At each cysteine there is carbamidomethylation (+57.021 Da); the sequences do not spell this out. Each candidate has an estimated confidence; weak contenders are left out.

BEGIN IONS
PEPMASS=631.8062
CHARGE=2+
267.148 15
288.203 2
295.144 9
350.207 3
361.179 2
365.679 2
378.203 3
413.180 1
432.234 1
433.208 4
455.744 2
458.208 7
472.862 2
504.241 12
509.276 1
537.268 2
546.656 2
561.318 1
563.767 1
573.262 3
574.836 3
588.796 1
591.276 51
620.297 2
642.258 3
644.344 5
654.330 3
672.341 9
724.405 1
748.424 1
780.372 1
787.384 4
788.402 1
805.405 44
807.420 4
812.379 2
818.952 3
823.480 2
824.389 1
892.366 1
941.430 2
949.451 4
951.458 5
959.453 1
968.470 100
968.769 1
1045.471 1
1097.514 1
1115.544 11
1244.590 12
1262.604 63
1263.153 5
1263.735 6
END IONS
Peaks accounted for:
  267.148 a2
  295.144 b2
  350.207 YK(+86.04)-CO internal
  378.203 YK(+86.04) internal
  433.208 y3
  458.208 b3
  504.241 y4
  573.262 y5-H2O
  591.276 y5
  644.344 a4
  654.330 b4-H2O
  672.341 b4
  805.405 y6
  941.430 b7-H2O
  959.453 b7
  968.470 y7
  1097.514 y8-H2O
  1115.544 y8
  1262.604 parent
Best candidate: FFYK(+86.04)SAEER, highly likely
Mods: hydroxyisobutyrylation on K4
Elemental formula: C59H83N13O18
Matched intensity: 80%
Bonds covered: 7 of 8
Species: Mus musculus
Termini: one end was not made by the enzyme
Residues whose order the peaks leave open: E8-R9

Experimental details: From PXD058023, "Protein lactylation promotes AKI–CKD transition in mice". Species of origin: Mus musculus. Digestion was done with trypsin. MS used: timsTOF Pro. The peak lists were processed by MaxQuant, which moves fragments of known charge to their 1+ m/z.